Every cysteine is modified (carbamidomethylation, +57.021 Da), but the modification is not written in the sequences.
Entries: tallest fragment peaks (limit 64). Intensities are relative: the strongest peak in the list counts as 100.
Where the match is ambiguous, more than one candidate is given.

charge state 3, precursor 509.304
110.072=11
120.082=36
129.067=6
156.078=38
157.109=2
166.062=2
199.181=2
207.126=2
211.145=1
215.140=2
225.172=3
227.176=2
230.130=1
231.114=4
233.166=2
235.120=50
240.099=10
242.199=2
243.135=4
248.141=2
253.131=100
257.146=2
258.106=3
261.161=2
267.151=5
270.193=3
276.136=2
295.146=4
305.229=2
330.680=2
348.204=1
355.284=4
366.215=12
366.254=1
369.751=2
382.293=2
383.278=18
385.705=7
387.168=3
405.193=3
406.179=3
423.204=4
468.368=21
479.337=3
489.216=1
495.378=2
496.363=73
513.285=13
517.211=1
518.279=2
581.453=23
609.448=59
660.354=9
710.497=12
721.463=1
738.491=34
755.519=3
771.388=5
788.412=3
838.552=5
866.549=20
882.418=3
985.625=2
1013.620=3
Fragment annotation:
253.131  y2
496.363  b4
609.448  b5
235.120  y2-H2O
156.078  y1
120.082  F immonium
738.491  b6
581.453  a5
468.368  a4
866.549  b7
383.278  b3
513.285  y4
366.215  y3
710.497  a6
110.072  H immonium
660.354  y5
771.388  y6-NH3
267.151  internal-FF-CO
838.552  a7
243.135  internal-LE
295.146  internal-FF
423.204  internal-QFF
355.284  a3
788.412  y6
1013.620  b8
270.193  b2
479.337  b4-NH3
227.176  internal-IL
369.751  b6(2+)
330.680  y5(2+)
985.625  a8
215.140  internal-LE-CO
242.199  a2
199.181  internal-IL-CO
248.141  internal-QF-CO
233.166  internal-FL-CO
276.136  internal-QF
261.161  internal-FL
305.229  b5(2+)
257.146  y4(2+)
211.145  internal-LP
366.254  b3-NH3
721.463  b6-NH3
348.204  y3-H2O
Plausible peptides: {"RILLLEQFFLPH": "confident"}
Modified residues: none
Elemental formula: C75H116N18O16
Calculated monoisotopic mass: 1524.8817 Da
Protein: Peroxisomal sarcosine oxidase (PIPOX, Q9P0Z9)
Organism: Homo sapiens
Measured neutral mass: 1524.890 Da

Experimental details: This sample is of Homo sapiens origin. Fragmentation technique: HCD.